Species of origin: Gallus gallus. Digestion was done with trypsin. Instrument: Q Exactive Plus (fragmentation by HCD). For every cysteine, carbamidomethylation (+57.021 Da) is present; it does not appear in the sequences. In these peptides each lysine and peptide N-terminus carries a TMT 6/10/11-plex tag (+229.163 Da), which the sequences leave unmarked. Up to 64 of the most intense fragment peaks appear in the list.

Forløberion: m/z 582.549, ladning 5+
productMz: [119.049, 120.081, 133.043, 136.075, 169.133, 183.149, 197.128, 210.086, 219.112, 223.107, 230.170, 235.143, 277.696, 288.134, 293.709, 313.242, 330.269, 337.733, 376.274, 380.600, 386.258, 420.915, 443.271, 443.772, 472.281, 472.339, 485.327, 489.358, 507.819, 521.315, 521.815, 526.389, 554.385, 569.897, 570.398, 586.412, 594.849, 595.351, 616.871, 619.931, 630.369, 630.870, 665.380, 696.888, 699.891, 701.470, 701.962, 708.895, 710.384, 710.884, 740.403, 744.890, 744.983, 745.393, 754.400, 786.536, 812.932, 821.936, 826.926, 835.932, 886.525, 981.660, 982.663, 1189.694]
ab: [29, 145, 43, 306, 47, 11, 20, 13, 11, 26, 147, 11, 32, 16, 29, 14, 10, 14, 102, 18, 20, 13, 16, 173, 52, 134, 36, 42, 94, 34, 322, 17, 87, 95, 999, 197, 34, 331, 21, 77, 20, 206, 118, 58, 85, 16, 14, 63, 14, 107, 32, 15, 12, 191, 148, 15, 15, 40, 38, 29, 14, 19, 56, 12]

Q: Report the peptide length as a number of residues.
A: The peptide is 18 residues long.

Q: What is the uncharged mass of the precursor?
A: 2907.709 Da. Working: subtract the proton mass 1.00728 from the m/z, then multiply by 5.

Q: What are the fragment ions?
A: 376.274 -> y1+ +K; 489.358 -> y2+ +I; 586.412 -> y3+ +P; 293.709 -> y3++; 472.339 -> y4++ +K; 570.398 -> y6++ +PV; 380.600 -> y6+++; 619.931 -> y7++ +V; 744.983 -> y9++ +SY; 337.733 -> b2++ +SK; 386.258 -> b3++ +P; 443.772 -> b4++ +D; 472.281 -> b5++ +G; 521.815 -> b6++ +V; 1189.694 -> b7+ +F; 595.351 -> b7++; 630.870 -> b8++ +A; 710.884 -> b9++ +C; 754.400 -> b10++ +S; 835.932 -> b11++ +Y; 745.393 -> b10-H2O++; 826.926 -> b11-H2O++; 169.133 -> int. VP-CO; 197.128 -> int. VP; 219.112 -> int. FA; 554.385 -> int. PVK; 120.081 -> immonium F; 133.043 -> immonium C(cam); 136.075 -> immonium Y; 230.170 -> intact tag

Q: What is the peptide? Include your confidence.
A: SKPDGVFACSYVPVKPIK (0.99)

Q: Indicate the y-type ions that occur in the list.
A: y1, y2, y3, y4, y6, y7 and y9.